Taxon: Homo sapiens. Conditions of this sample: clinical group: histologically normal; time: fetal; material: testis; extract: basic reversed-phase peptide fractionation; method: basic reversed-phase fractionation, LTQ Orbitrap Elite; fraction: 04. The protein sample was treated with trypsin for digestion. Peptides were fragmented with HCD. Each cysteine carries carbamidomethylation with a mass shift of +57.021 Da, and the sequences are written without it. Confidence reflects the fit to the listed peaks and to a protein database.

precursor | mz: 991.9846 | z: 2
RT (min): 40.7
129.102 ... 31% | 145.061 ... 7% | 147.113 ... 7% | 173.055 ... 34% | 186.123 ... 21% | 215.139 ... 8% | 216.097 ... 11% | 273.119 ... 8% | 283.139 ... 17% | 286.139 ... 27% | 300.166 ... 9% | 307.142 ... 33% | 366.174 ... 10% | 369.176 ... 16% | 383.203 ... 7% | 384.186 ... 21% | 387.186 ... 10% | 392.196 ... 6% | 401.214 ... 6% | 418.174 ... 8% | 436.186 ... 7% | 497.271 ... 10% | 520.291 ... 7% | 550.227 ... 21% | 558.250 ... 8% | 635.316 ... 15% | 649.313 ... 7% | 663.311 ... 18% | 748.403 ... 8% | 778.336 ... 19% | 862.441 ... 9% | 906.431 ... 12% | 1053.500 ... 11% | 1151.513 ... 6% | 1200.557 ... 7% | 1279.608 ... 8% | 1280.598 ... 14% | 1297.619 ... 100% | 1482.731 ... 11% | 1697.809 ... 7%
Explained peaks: y1-H2O = 129.102; a1 = 145.061; y1 = 147.113; b1 = 173.055; int(GK) = 186.123; int(IT) = 215.139; int(TN) = 216.097; int(TNG) = 273.119; b2 = 286.139; int(NGK) = 300.166; y2 = 307.142; b3-H2O = 369.176; b3 = 387.186; int(PFF) = 392.196; int(TNGK) = 401.214; y3-H2O = 418.174; y3 = 436.186; int(KPFF) = 520.291; y4 = 550.227; b5 = 558.250; int(PFFKD) = 635.316; y10(2+) = 649.313; y5 = 663.311; int(PFFKDI) = 748.403; y6 = 778.336; y7 = 906.431; y8 = 1053.500; y9 = 1200.557; y10-H2O = 1279.608; y10-NH3 = 1280.598; y10 = 1297.619; y12 = 1482.731
Candidate: (+43.01)-EITNGKPFFKDINECK (high, 99%)
PTMs: carbamylation on the N-terminus; Elemental formula: C87H135N23O28S; Matched intensity: 86%; Bonds covered: 15 of 15